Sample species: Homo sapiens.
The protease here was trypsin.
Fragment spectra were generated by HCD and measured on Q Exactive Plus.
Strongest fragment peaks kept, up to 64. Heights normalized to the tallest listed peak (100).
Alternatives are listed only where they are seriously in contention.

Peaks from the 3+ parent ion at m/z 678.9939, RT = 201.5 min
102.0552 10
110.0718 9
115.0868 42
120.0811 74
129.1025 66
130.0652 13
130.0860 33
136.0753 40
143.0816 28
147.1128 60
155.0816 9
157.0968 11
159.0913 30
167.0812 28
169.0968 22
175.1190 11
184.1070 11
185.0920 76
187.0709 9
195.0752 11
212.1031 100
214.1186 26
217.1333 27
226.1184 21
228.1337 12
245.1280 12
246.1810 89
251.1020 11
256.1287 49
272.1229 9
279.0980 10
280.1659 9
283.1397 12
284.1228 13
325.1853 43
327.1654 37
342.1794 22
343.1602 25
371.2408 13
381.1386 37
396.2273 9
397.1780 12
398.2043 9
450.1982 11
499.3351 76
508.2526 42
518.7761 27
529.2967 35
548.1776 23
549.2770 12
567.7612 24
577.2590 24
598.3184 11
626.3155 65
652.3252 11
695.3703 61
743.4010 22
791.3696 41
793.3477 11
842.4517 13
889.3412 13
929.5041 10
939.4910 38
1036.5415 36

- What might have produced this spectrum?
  {"AGVDYAPNLPPFPS[+79.9663]PADVK": 0.99}

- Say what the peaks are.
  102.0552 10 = ?
110.0718 9 = ?
115.0868 42 = ?
120.0811 74 = imm. F
129.1025 66 = y1-H2O
130.0652 13 = ?
130.0860 33 = y1-NH3
136.0753 40 = imm. Y
143.0816 28 = ?
147.1128 60 = y1
155.0816 9 = ?
157.0968 11 = ?
159.0913 30 = ?
167.0812 28 = ?
169.0968 22 = ?
175.1190 11 = ?
184.1070 11 = ?
185.0920 76 = ?
187.0709 9 = ?
195.0752 11 = ?
212.1031 100 = ?
214.1186 26 = ?
217.1333 27 = ?
226.1184 21 = ?
228.1337 12 = b3
245.1280 12 = ?
246.1810 89 = y2
251.1020 11 = ?
256.1287 49 = ?
272.1229 9 = GVD internal
279.0980 10 = ?
280.1659 9 = ?
283.1397 12 = APN internal
284.1228 13 = PAD internal
325.1853 43 = PNL internal
327.1654 37 = ?
342.1794 22 = PPF internal
343.1602 25 = b4
371.2408 13 = ?
381.1386 37 = ?
396.2273 9 = ?
397.1780 12 = y7++
398.2043 9 = ?
450.1982 11 = ?
499.3351 76 = ?
508.2526 42 = ?
518.7761 27 = y10-H3PO4++
529.2967 35 = y5
548.1776 23 = PS[+79.9663]PAD internal
549.2770 12 = ?
567.7612 24 = y10++
577.2590 24 = b6
598.3184 11 = y6-H3PO4
626.3155 65 = ?
652.3252 11 = ?
695.3703 61 = y7-H3PO4
743.4010 22 = ?
791.3696 41 = ?
793.3477 11 = y7
842.4517 13 = ?
889.3412 13 = ?
929.5041 10 = ?
939.4910 38 = y9-H3PO4
1036.5415 36 = y10-H3PO4

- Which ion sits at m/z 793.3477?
  The m/z 793.3477 peak is y7, meaning the last 7 residues (PSPADVK), charge 1+.

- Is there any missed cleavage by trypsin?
  No missed sites.